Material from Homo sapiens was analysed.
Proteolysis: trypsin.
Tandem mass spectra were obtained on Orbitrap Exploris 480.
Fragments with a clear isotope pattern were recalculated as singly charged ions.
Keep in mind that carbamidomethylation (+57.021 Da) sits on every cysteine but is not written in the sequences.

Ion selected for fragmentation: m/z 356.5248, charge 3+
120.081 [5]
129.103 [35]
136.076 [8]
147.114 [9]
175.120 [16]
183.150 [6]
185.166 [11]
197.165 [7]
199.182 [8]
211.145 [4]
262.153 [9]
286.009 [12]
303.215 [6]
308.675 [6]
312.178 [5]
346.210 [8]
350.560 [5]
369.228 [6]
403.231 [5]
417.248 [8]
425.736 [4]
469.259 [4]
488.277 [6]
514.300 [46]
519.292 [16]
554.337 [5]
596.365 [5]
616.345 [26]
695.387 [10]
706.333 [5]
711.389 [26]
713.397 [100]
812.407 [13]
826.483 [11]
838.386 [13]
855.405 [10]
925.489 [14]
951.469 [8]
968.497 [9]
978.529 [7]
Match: VLDQK[Carbamyl]EHR, 30% or [Carbamyl]-VLDQKEHR, 10%
Neutral mass: 1066.553 Da
Ion assignments for the first candidate: 175.12 -> y1 | 312.18 -> y2 | 855.41 -> y6 | 968.50 -> y7 | 838.39 -> y6-NH3 | 951.47 -> y7-NH3 | 185.17 -> a2